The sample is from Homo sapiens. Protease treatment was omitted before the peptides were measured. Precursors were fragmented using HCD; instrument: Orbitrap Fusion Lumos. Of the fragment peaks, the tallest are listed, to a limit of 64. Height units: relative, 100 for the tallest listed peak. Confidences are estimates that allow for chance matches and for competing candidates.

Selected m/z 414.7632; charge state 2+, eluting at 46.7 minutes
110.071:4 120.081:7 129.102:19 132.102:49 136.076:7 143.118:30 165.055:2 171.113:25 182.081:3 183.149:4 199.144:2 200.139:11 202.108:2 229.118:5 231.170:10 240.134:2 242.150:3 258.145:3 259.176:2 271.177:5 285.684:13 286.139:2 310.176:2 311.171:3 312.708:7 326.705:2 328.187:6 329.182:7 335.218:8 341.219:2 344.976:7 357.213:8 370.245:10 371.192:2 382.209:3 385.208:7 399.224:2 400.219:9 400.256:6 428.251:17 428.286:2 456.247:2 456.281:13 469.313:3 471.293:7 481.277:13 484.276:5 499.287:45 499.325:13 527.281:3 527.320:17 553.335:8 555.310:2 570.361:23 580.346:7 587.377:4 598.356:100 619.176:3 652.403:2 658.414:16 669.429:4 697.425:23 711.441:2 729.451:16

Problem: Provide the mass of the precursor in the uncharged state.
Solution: Subtract 1.00728 from the m/z and multiply the result by 2: 827.512 Da.

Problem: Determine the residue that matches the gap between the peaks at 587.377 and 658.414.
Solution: Between the peaks lies a gap of 71.037, matching alanine (A), for which the residue mass is 71.037.

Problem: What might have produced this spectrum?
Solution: VAAKEVVL (almost certain, 99%)

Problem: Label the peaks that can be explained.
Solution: y1 (132.102); y2 (231.170); y5 (587.377); y6 (658.414); y7 (729.451); b2 (171.113); b3 (242.150); b4 (370.245); b5 (499.287); b6 (598.356); b7 (697.425); y7-H2O (711.441); b5-H2O (481.277); b6-H2O (580.346); a2 (143.118); a5 (471.293); a6 (570.361); a7 (669.429); int VV (199.144); int AK (200.139); int EV (229.118); int KE-H2O (240.134); int KE (258.145); int AAK (271.177); int EVV-H2O (310.176); int AKE-H2O (311.171); int EVV (328.187); int AKE (329.182); int KEV (357.213); int AAKE (400.219); int AKEV (428.251); int KEVV (456.281)